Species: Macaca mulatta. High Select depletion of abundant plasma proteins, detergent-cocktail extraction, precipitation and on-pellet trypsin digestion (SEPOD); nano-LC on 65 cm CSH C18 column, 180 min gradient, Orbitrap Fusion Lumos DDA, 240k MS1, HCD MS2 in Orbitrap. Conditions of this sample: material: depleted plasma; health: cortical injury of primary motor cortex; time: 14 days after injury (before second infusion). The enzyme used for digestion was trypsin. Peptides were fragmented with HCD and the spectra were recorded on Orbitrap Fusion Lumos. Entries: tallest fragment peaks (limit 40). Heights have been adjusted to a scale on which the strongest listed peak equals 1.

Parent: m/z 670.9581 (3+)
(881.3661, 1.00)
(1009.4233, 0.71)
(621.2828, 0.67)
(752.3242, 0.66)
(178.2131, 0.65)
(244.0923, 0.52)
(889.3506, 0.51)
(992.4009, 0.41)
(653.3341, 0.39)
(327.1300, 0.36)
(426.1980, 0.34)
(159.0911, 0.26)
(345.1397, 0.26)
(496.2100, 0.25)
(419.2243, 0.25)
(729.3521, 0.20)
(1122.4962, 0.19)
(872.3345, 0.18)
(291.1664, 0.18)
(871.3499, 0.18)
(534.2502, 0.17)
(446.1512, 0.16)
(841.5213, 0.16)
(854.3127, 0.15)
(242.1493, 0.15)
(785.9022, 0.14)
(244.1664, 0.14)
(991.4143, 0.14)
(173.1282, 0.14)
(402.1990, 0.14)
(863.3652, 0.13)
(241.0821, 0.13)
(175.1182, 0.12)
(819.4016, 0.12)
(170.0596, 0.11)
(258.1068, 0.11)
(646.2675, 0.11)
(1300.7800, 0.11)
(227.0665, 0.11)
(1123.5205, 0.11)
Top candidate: DQTVSDNELQEMSDQGSK (almost certain, 99%)
Bonds covered: 11 of 17; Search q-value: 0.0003; Protein: Clusterin (CLU, A0A5F7ZJ02); Species: Macaca mulatta; Precursor neutral mass: 2009.852 Da; Termini: one end was not made by the enzyme
Peaks accounted for:
y8: 881.37
y9: 1009.42
y6: 621.28
y7: 752.32
b2: 244.09
b8: 889.35
y9-NH3: 992.40
b3-H2O: 327.13
b4-H2O: 426.20
b3: 345.14
y9-H2O^2: 496.21
y4: 419.22
y3: 291.17
y5: 534.25
int(SDNE): 446.15
int(LQ): 242.15
y9-H2O: 991.41
y4-NH3: 402.20
int(QE): 258.11
b6: 646.27
b2-NH3: 227.07